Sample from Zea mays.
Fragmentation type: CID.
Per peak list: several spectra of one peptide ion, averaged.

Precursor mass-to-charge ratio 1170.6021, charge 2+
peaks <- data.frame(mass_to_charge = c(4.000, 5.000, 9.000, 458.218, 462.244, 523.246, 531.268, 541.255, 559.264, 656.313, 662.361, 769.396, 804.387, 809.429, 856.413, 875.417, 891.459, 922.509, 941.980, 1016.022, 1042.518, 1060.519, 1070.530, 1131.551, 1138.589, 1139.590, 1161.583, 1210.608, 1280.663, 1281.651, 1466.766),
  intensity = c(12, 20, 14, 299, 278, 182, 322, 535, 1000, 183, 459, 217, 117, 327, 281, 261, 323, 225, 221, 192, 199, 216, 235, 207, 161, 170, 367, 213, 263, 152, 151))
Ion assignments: b5 (458.22) | y4 (462.24) | a6 (531.27) | b6-H2O (541.26) | b6 (559.26) | b7 (656.31) | y6 (662.36) | y15 2+ (769.40) | y7 (809.43) | b9-H2O (856.41) | y17 2+ (891.46) | y8 (922.51) | y18 2+ (941.98) | b11-H2O (1042.52) | b11 (1060.52) | y21 2+ (1070.53) | b12 (1131.55) | y10 (1138.59) | y10 isotope (1139.59) | precursor-H2O 2+ (1161.58) | y12 (1280.66) | y12 isotope (1281.65) | y14 (1466.77)
Possible sequences:
* SLGAETPFASVAASELFSLDLSK (confidence 0.99)
Elemental formula: C105H166N24O36
Calculated mass: 2339.1897 Da
Share of listed intensity explained: 87%